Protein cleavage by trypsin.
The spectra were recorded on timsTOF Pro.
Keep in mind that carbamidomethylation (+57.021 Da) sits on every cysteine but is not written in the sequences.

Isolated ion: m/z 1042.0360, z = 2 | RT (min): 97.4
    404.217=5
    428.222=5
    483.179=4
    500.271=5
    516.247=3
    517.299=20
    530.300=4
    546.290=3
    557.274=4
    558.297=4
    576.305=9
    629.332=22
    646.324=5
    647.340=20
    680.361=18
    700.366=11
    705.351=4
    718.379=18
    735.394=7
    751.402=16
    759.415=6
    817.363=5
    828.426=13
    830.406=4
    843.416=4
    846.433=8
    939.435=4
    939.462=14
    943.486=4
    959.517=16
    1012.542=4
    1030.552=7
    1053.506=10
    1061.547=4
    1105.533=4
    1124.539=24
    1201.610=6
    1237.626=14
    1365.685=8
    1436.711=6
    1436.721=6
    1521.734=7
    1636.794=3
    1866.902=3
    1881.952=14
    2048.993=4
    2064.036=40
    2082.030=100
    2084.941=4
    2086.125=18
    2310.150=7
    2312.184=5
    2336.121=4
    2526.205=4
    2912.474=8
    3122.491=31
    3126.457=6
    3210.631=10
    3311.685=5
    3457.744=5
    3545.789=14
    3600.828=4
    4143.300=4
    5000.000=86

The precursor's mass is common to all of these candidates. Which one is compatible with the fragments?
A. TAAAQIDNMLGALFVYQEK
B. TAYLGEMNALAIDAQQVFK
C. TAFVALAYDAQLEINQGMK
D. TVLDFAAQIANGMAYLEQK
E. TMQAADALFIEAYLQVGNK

D (TVLDFAAQIANGMAYLEQK). Count the b and y ions that match: 1 for A, 0 for B, 1 for C, 17 for D and 0 for E.

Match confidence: near certain
Matched peaks: 404.217 (y3), 500.271 (y4-NH3), 517.299 (y4), 558.297 (b5-H2O), 576.305 (b5), 629.332 (b6-H2O), 647.340 (b6), 680.361 (y5), 700.366 (b7-H2O), 718.379 (b7), 751.402 (y6), 828.426 (b8-H2O), 846.433 (b8), 939.462 (y8), 959.517 (b9), 1012.542 (b10-H2O), 1030.552 (b10), 1053.506 (y9), 1124.539 (y10), 1201.610 (b12), 1237.626 (y11), 1365.685 (y12), 1436.721 (y13), 1636.794 (y15-H2O)